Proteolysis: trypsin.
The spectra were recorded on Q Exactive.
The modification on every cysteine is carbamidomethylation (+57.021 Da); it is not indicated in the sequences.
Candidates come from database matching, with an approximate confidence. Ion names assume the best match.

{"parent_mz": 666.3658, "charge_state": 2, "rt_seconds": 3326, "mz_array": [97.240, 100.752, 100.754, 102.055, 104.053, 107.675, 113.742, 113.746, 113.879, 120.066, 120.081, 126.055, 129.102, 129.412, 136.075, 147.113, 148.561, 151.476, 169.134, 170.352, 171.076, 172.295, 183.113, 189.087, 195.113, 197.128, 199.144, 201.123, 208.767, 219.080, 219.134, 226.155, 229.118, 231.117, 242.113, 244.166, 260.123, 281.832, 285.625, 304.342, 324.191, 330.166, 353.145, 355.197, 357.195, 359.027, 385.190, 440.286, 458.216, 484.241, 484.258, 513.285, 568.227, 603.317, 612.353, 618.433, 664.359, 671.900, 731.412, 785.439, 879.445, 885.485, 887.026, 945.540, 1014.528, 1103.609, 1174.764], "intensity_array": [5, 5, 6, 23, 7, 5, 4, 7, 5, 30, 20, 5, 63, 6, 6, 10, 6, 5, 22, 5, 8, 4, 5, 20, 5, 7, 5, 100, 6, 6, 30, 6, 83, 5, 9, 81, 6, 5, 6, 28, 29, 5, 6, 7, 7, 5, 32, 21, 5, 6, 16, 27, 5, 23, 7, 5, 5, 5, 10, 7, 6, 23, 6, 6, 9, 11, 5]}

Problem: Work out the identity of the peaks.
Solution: 120.066 = y1 | 219.134 = y2 | 603.317 = y6 | 731.412 = y7 | 945.540 = y9 | 1103.609 = y11 | 229.118 = b2 | 330.166 = b3 | 1014.528 = b10 | 102.055 = y1-H2O | 201.123 = a2 | 242.113 = TGT-H2O internal | 260.123 = TGT internal | 385.190 = PGMV internal | 440.286 = TLKP internal | 484.258 = PGMVV internal | 104.053 = M immonium

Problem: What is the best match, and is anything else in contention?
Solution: VETGTLKPGMVVT, high, 99%

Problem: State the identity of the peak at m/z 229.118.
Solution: Ion b2 is the peak at m/z 229.118: the first 2 residues (VE), charge 1+.